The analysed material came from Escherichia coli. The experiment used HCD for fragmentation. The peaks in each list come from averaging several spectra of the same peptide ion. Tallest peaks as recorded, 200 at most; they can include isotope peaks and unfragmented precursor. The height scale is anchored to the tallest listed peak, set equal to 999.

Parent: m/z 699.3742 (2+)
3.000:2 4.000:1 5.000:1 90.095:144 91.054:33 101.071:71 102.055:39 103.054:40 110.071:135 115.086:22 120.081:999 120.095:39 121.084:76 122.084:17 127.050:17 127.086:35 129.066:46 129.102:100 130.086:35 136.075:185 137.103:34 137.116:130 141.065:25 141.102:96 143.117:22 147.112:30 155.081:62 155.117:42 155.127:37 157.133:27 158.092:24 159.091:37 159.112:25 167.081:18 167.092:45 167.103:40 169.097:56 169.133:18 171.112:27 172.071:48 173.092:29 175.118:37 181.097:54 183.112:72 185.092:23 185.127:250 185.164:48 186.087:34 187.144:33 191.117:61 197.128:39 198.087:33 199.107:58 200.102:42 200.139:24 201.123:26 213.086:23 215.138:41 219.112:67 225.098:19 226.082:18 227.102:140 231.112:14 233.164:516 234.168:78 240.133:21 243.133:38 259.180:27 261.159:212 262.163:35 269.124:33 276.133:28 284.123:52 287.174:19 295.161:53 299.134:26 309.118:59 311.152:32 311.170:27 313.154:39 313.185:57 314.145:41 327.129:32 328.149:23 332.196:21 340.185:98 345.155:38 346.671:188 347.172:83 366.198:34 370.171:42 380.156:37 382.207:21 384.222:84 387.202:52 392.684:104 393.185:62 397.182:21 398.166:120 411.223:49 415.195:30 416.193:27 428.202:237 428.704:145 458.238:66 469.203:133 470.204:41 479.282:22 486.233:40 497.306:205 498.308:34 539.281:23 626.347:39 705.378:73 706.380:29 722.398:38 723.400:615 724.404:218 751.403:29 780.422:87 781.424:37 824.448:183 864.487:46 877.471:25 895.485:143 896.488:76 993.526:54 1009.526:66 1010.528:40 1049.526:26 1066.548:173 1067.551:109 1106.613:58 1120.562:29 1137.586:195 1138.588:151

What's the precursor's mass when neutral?
Neutral mass = 2 × (m/z − 1.00728) = 1396.734 Da.

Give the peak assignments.
185.13 = y1 +R(+10), 313.19 = y2 +Q, 384.22 = y3 +A, 497.31 = y4 +L, 626.35 = y5 +E, 723.40 = y6 +P, 824.45 = y7 +T, 895.49 = y8 +A, 1009.53 = y9 +N, 1066.55 = y10 +G, 1137.59 = y11 +A, 261.16 = b2 +LF, 332.20 = b3 +A, 877.47 = y8-18, 1049.53 = y10-17, 1120.56 = y11-17, 486.23 = b5-17, 233.16 = a2, 129.07 = AG internal, 155.08 = AT-18 internal, 158.09 = NA-28 internal, 171.11 = TP-28 internal, 172.07 = GN internal, 173.09 = AT internal, 181.10 = TP-18 internal, 186.09 = NA internal, 191.12 = FA-28 internal, 199.11 = TP internal, 200.10 = AQ internal, 215.14 = EL-28 internal, 219.11 = FA internal, 227.10 = PE internal, 243.13 = EL internal, 276.13 = FAG internal, 314.15 = AGNA internal, 328.15 = TPE internal, 340.19 = PEL internal, 411.22 = PELA internal, 539.28 = PELAQ internal, 101.07 = imm(Q), 102.06 = imm(E), 120.08 = imm(F), 121.08 = imm(F) iso1, 234.17 = a2 iso1, 262.16 = b2 iso1, 498.31 = y4 iso1, 724.40 = y6 iso1, 896.49 = y8 iso1, 1010.53 = y9 iso1, 1067.55 = y10 iso1, 1138.59 = y11 iso1

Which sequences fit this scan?
LFAGNATPELAQR(+10)
P(correct): 99%

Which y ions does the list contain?
y1, y2, y3, y4, y5, y6, y7, y8, y9, y10 and y11.